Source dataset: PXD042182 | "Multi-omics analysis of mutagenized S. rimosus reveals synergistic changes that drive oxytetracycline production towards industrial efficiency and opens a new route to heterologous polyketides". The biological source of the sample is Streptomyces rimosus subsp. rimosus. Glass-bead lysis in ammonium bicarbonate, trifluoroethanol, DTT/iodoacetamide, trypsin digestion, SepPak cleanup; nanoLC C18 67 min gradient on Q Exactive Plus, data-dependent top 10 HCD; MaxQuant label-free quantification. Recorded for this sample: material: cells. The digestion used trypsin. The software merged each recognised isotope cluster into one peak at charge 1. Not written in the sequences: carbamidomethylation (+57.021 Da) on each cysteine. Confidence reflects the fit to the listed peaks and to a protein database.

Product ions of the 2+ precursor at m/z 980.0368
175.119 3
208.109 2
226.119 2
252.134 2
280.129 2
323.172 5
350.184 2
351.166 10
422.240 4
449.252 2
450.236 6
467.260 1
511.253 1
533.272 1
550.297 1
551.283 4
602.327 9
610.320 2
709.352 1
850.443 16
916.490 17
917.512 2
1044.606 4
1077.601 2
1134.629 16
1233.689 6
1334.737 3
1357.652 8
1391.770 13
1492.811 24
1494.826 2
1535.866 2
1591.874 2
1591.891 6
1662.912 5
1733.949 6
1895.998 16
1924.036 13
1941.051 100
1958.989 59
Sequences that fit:
- QPAAVTGTVGVKPTYGAVSR | 0.99
Elemental formula: C86H143N25O27
Precursor error: +0.3 ppm
Explained intensity: 34%
Bonds covered: 11 of 19
Protein's organism: Streptomyces rimosus
Observed mass: 1958.059 Da
Fragment assignments:
mz,ion
175.119,y1
208.109,b2-H2O
226.119,b2
280.129,b3-NH3
350.184,b4-H2O
351.166,b4-NH3
449.252,b5-H2O
450.236,b5-NH3
467.260,b5
550.297,b6-H2O
551.283,b6-NH3
709.352,b8-NH3
850.443,y8
1077.601,y10
1134.629,y11
1233.689,y12
1334.737,y13
1391.770,y14
1492.811,y15
1591.874,y16
1662.912,y17
1733.949,y18